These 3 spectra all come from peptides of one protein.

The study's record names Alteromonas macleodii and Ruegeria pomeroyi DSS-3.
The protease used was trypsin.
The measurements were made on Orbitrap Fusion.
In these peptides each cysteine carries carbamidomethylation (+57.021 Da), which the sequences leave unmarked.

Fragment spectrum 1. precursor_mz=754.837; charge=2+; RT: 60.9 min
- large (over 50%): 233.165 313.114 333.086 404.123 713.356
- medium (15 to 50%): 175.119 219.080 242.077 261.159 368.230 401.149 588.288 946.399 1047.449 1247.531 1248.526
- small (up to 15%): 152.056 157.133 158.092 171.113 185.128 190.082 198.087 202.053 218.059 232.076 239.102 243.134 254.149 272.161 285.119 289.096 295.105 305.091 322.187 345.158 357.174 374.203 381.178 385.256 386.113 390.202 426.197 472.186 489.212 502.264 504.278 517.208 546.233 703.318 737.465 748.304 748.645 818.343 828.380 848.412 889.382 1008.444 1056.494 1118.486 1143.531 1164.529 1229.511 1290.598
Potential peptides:
#1 AM(+15.99)FSEVDPNPTER (99%)
Annotated peaks:
| m/z | ion |
|---|---|
| 158.092 | y1-17 |
| 175.119 | y1 |
| 219.080 | b2 |
| 502.264 | y4 |
| 713.356 | y6 |
| 828.380 | y7 |
| 1056.494 | y9 |
| 1143.531 | y10 |
| 1290.598 | y11 |

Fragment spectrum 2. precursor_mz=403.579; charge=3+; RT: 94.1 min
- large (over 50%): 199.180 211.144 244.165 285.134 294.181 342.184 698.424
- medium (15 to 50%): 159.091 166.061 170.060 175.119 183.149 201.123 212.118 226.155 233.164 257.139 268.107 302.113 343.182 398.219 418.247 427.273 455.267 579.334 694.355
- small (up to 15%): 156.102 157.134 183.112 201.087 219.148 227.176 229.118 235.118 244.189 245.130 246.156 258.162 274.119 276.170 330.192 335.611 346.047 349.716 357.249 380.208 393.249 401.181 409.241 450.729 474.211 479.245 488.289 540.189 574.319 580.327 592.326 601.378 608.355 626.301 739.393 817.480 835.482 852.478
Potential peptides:
#1 IIFHPLMLPK (99%)
Annotated peaks:
| m/z | ion |
|---|---|
| 199.180 | a2 |
| 226.155 | y2-18 |
| 227.176 | b2 |
| 244.165 | y2 |
| 342.184 | int(PLM) |
| 349.716 | y6(2+) |
| 357.249 | y3 |
| 398.219 | int(IFH) |
| 418.247 | y7(2+) |
| 455.267 | int(PLML) |
| 479.245 | int(HPLM) |
| 488.289 | y4 |
| 601.378 | y5 |
| 608.355 | b5 |
| 698.424 | y6 |
| 835.482 | y7 |
| 852.478 | b7 |

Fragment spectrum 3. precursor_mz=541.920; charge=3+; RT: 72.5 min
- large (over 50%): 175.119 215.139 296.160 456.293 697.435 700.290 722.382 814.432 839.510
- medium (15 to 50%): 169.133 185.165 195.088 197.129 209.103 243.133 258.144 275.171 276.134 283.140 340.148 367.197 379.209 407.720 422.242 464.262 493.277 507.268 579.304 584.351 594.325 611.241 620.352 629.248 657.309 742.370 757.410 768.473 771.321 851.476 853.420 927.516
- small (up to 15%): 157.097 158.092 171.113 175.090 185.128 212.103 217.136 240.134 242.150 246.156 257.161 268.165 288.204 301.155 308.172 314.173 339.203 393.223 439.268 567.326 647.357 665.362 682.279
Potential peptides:
#1 AHMMSAAAMGATAFQK (99%)
Annotated peaks:
| m/z | ion |
|---|---|
| 209.103 | b2 |
| 257.161 | y2-18 |
| 258.144 | y2-17 |
| 275.171 | y2 |
| 422.242 | y3 |
| 493.277 | y4 |
| 594.325 | y5 |
| 611.241 | b6-18 |
| 629.248 | b6 |
| 647.357 | y6-18 |
| 665.362 | y6 |
| 682.279 | b7-18 |
| 700.290 | b7 |
| 722.382 | y7 |
| 771.321 | b8 |
| 853.420 | y8 |
Probable second peptide in the scan: EIAALQPALR/2 at m/z 541.32, with y1 175.119, b2 243.133, y2 288.204, b3 314.173, y4 456.293, y5 584.351, y6 697.435, y7 768.473, y8 839.510

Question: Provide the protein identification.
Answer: Alcohol dehydrogenase 2 (SPO2609, Q5LQ86, Ruegeria pomeroyi).

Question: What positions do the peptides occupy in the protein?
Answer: AMFSEVDPNPTER (64-76), IIFHPLMLPK (168-177), AHMMSAAAMGATAFQK (247-262).

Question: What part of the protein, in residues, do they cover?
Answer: 39 of the 381 residues, or 10%.